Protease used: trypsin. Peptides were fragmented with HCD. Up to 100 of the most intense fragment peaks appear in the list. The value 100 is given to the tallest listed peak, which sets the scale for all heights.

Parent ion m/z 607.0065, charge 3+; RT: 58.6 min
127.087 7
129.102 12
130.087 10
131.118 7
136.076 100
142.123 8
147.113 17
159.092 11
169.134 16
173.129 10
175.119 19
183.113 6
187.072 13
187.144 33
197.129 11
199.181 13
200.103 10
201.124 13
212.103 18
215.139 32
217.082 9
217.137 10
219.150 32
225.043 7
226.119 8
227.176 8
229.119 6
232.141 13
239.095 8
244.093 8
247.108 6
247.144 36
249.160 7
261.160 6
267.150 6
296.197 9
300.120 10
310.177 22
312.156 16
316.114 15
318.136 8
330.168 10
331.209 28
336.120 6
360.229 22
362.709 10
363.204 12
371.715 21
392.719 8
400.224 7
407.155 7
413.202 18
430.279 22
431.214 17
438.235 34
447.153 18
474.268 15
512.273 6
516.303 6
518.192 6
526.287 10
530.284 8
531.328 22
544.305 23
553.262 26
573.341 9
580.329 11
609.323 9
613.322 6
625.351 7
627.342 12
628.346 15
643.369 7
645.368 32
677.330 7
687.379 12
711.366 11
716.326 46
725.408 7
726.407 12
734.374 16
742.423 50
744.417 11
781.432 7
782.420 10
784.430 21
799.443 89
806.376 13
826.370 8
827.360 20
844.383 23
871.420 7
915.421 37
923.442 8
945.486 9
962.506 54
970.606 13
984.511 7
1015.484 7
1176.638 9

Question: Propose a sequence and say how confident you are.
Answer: LTDTLVTLYGPNTVVGR
Probability correct: 0.99
Competing matches: n/a

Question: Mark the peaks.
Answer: 136.076 = imm Y; 173.129 = internal-VT-CO; 175.119 = y1; 183.113 = internal-VT-H2O; 187.144 = a2; 197.129 = b2-H2O; 201.124 = internal-VT; 212.103 = internal-PN; 215.139 = b2; 217.082 = internal-TD; 232.141 = y2; 312.156 = b3-H2O; 330.168 = b3; 331.209 = y3; 362.709 = y7-H2O++; 363.204 = y7-NH3++; 371.715 = y7++; 400.224 = y8++; 413.202 = b4-H2O; 430.279 = y4; 431.214 = b4; 516.303 = a5; 526.287 = b5-H2O; 531.328 = y5; 544.305 = b5; 625.351 = b6-H2O; 628.346 = y6-NH3; 643.369 = b6; 645.368 = y6; 726.407 = b7-H2O; 742.423 = y7; 744.417 = b7; 781.432 = y8-H2O; 782.420 = y8-NH3; 799.443 = y8; 945.486 = y9-NH3; 962.506 = y9; 1176.638 = y11
Another precursor seems to contribute: VFLMGEEVAQYDGAYK/3 at m/z 607.29, with 147.113 = y1; 247.144 = b2; 310.177 = y2; 360.229 = b3; 438.235 = y4; 553.262 = y5; 677.330 = b6; 716.326 = y6; 806.376 = b7; 844.383 = y7; 915.421 = y8